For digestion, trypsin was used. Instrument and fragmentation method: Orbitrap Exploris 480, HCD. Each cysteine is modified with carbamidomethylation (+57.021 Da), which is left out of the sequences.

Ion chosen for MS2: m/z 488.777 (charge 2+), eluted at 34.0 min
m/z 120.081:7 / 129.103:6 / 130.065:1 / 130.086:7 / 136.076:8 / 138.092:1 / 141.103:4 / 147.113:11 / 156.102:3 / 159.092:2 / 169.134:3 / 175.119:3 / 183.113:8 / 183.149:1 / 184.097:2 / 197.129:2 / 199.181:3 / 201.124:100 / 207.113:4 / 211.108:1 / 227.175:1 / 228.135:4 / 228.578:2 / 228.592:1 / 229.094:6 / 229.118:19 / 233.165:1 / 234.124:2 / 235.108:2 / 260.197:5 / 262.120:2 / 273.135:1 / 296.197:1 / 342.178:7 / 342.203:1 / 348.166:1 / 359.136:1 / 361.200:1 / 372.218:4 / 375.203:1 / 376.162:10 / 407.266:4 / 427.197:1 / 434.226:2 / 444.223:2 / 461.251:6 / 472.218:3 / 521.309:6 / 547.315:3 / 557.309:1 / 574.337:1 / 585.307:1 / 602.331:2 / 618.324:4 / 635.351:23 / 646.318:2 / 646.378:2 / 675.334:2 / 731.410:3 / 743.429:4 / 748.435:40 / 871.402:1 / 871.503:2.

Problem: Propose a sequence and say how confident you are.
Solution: DLLNNFIK (confidence 99%)

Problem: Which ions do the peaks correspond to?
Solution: 201.12 a2 | 748.44 y6 | 635.35 y5 | 229.12 b2 | 147.11 y1 | 376.16 internal NNF | 120.08 Imm-F | 342.18 internal LNN | 130.09 y1-NH3 | 229.09 internal NN | 521.31 y4 | 129.10 y1-H2O | 260.20 y2 | 618.32 y5-NH3 | 228.14 internal LN | 407.27 y3 | 199.18 internal LL-CO | 731.41 y6-NH3 | 262.12 internal NF | 234.12 internal NF-CO | 375.20 internal NFI | 227.18 internal LL | 342.20 b3 | 211.11 b2-H2O

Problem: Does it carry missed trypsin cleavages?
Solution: Missed cleavages: none.

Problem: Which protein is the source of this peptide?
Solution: E3 ubiquitin-protein ligase DZIP3 (DZIP3, Q86Y13), residues 233 to 240.